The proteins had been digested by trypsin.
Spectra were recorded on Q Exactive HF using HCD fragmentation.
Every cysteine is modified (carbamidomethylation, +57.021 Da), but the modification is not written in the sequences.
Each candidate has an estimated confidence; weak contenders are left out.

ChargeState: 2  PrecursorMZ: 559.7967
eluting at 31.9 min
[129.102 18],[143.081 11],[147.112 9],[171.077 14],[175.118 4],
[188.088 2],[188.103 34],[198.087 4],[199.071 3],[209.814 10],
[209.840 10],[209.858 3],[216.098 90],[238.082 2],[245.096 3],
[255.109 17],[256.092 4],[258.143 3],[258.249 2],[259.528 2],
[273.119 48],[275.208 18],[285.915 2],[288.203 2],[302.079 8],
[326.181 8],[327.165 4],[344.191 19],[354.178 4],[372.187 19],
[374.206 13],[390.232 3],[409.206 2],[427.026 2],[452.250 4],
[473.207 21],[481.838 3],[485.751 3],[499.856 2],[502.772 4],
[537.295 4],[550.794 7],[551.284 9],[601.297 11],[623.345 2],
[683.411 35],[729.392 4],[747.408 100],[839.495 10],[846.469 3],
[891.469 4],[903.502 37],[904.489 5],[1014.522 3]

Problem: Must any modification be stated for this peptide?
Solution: Yes - oxidation on M6.

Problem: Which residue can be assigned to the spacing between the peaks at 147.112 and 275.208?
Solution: It works out to 128.096, which fits lysine (K) (residue mass 128.095).

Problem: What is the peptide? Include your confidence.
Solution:
#1 NTGVPM[+15.9949]IDKK (99%)

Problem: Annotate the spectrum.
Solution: y6 747.41 | b2 216.10 | b3 273.12 | y8 903.50 | y6-CH4SO 683.41 | a2 188.10 | int(PM[+15.9949]ID) 473.21 | a4 344.19 | b4 372.19 | y1-H2O 129.10 | y2 275.21 | b3-H2O 255.11 | y6++ 374.21 | int(PM[+15.9949]IDK) 601.30 | y8-CH4SO 839.50 | p-NH3++ 551.28 | y1 147.11 | p-H2O++ 550.79 | y9++ 502.77 | b4-H2O 354.18 | y8++ 452.25 | b3-NH3 256.09 | b2-H2O 198.09 | y6-H2O 729.39 | int(PM[+15.9949]) 245.10 | y3 390.23 | b2-NH3 199.07 | int(TGV) 258.14 | y7 846.47